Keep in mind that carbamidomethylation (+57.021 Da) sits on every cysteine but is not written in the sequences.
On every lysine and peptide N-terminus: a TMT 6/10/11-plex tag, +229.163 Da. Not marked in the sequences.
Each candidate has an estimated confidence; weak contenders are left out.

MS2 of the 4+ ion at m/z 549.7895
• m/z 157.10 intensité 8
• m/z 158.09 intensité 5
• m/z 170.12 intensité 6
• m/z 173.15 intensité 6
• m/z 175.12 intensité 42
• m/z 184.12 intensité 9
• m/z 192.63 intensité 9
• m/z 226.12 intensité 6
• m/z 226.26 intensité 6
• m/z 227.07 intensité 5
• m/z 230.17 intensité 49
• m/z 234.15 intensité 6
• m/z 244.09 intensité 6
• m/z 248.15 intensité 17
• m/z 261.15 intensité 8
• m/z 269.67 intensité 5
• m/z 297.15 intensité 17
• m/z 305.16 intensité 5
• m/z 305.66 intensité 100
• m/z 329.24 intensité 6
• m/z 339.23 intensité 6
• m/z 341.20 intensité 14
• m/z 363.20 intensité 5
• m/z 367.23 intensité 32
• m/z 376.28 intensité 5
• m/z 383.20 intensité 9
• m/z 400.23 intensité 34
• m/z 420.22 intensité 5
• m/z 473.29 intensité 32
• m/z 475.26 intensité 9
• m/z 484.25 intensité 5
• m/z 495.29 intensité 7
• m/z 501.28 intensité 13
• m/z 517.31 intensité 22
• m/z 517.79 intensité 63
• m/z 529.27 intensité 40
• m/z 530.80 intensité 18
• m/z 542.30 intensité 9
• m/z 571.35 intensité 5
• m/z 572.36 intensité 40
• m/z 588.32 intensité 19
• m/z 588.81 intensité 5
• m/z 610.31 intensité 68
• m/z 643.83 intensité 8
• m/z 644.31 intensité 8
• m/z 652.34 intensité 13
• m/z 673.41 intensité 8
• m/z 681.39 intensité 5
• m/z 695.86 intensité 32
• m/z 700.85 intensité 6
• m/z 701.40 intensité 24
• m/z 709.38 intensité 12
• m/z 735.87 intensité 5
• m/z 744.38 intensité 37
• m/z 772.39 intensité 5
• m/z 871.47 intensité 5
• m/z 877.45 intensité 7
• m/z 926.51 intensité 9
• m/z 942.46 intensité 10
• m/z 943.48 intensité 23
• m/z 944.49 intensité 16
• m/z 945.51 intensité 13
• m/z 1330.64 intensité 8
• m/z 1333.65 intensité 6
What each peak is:
mz,ion
175.12,y(1) +R
501.28,y(4) +PTQ
473.29,y(6)(2+) +SK
530.80,y(7)(2+) +D
652.34,y(9)(2+) +QD
695.86,y(10)(2+) +S
744.38,y(11)(2+) +P
367.23,b(1) +H
184.12,b(1)(2+)
495.29,b(2) +Q
248.15,b(2)(2+)
610.31,b(3) +D
305.66,b(3)(2+)
709.38,b(4) +V
158.09,y(1)-17
484.25,y(4)-17
643.83,y(9)-17(2+)
735.87,y(11)-17(2+)
297.15,b(3)-17(2+)
339.23,a(1)
681.39,a(4)
244.09,int. QD
230.17,intact tag
Sequences that fit:
* HQDVPSQDDSKPTQR (probable, 95%)
PTMs: only the fixed ones
Explained intensity: 52%
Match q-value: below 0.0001
Organism: Homo sapiens
Residues the ladder does not order: Q7-D8, S10-K11, P12-Q14

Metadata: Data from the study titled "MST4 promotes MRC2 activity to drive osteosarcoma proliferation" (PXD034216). Sample origin: Homo sapiens. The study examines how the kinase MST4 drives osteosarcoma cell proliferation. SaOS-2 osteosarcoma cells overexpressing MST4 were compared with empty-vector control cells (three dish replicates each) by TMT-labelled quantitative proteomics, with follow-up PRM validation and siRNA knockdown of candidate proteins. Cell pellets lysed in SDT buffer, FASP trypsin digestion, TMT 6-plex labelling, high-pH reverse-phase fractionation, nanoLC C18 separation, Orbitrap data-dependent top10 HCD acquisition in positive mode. Conditions of this sample: strain: SaOS-2; material: osteosarcoma cells; tmt mix: MST4 overexpression and empty vector control, three replicates each. Proteins were subjected to digestion with trypsin. Instrument used: Orbitrap Fusion. Fragmentation used: HCD.